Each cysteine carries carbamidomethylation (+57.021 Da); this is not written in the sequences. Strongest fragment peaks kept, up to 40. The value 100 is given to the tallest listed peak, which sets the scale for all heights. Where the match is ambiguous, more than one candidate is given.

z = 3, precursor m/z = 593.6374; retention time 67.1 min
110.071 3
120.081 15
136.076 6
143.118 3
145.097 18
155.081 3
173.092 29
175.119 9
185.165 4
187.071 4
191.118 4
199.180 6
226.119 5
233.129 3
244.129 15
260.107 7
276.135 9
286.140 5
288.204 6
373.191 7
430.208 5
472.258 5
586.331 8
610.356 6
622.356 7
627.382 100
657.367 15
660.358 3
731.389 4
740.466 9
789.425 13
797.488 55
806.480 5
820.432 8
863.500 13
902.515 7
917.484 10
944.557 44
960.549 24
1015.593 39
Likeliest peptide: MQIVFQDPYASLNPR
Confidence: 99%
Modifications: none; Theoretical neutral mass: 1777.8821 Da; Mass error: +4.6 ppm; Intensity explained: 16%; Observed mass: 1777.890 Da
Labelled peaks:
120.081: imm. F
136.076: imm. Y
175.119: y1
260.107: b2
373.191: b3
472.258: b4
586.331: y5
657.367: y6
820.432: y7
917.484: y8

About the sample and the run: The digesting enzyme was trypsin. The instrument used was Orbitrap Exploris 480.